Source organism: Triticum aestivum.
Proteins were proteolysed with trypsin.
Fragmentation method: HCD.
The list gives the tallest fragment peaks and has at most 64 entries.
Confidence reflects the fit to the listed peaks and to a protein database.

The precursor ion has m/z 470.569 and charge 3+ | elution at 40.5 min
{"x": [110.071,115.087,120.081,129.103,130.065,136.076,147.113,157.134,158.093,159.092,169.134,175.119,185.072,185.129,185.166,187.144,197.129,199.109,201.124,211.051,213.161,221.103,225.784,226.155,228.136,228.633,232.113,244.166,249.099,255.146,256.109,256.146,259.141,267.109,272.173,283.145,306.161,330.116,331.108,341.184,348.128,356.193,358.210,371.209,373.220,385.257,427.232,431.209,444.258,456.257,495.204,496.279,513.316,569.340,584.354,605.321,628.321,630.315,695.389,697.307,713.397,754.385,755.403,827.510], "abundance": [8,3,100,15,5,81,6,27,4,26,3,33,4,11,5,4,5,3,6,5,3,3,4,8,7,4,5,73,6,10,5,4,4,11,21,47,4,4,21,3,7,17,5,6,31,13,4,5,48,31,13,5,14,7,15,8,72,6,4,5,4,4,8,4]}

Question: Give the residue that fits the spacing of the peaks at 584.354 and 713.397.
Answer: That is a gap of 129.043, so it matches glutamate (E) (residue mass 129.043).

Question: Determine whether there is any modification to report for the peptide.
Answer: No.

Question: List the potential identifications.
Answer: EHPWFEAQLPR, 99%

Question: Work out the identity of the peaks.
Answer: 175.119 y1, 272.173 y2, 385.257 y3, 513.316 y4, 584.354 y5, 713.397 y6, 267.109 b2, 697.307 b5, 158.093 y1-NH3, 255.146 y2-NH3, 695.389 y6-H2O, 249.099 b2-H2O, 431.209 PWF internal, 110.071 immonium H, 120.081 immonium F, 159.092 immonium W

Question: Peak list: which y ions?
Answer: y1, y2, y3, y4, y5 and y6.